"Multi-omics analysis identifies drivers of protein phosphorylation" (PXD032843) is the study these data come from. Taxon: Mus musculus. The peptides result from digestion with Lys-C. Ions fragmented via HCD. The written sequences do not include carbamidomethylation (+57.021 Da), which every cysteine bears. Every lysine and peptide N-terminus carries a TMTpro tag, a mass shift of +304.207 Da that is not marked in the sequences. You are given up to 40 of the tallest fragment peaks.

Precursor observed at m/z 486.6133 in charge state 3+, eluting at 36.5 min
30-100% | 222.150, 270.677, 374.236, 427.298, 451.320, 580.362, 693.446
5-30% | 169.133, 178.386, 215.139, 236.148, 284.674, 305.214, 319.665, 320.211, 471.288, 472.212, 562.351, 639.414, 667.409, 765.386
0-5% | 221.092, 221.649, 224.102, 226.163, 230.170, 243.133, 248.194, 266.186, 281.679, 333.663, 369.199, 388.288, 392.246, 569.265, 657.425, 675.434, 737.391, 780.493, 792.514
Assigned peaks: {"226.16": "y1++", "281.68": "y2-H2O++", "305.21": "intact tag", "451.32": "y1", "471.29": "b2-H3PO4", "472.21": "b1", "562.35": "y2-H2O", "569.27": "b2", "580.36": "y2", "667.41": "b4-H3PO4", "675.43": "y3-H2O", "693.45": "y3", "737.39": "a4", "765.39": "b4", "780.49": "b5-H3PO4", "792.51": "y4"}
Peptide candidates:
- S(+79.97)PPVLEK | 99%
Monoisotopic mass: 1456.8188 Da
Explained intensity: 40%
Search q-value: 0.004
From protein: Ladinin-1 (Lad1, P57016)
Protein positions: 259-265
Species: Mus musculus
Termini: one end was not made by the enzyme
Order taken from the database: none